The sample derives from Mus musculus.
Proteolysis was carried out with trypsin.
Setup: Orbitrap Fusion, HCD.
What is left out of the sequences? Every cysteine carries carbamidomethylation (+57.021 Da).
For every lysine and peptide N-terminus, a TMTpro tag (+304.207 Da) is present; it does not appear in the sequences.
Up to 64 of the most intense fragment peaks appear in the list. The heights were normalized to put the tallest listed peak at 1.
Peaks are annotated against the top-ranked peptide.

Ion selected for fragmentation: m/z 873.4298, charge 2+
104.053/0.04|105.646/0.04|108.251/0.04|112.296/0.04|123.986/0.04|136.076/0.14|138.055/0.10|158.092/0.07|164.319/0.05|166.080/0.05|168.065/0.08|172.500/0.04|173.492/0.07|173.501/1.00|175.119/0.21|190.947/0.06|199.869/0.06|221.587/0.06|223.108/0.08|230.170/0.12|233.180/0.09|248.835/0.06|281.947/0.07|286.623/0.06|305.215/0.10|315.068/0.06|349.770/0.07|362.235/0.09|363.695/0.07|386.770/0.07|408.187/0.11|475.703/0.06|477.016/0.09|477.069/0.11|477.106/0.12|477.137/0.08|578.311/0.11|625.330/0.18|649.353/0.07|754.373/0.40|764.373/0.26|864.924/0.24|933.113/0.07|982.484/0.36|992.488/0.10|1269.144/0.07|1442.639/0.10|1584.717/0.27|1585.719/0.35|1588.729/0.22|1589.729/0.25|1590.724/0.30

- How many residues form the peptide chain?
  A total of 13 residues.

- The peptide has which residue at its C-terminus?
  Arginine, R.

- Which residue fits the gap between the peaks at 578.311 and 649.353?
  Observed 71.042, residue mass 71.037, matched to alanine (A).

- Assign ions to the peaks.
  175.12 y1; 625.33 y5; 754.37 y6; 982.48 y8; 362.24 b1; 578.31 b3; 649.35 b4; 764.37 b5; 992.49 b7; 158.09 y1-NH3; 408.19 y3-NH3; 864.92 parent-NH3^2; 136.08 imm(Y); 305.22 tag ion

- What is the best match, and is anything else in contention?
  GSEADIDESLYSR
Reliability: 99%

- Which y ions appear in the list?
  y1, y5, y6 and y8.

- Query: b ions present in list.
  b1, b3, b4, b5 and b7.

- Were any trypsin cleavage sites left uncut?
  The peptide contains none.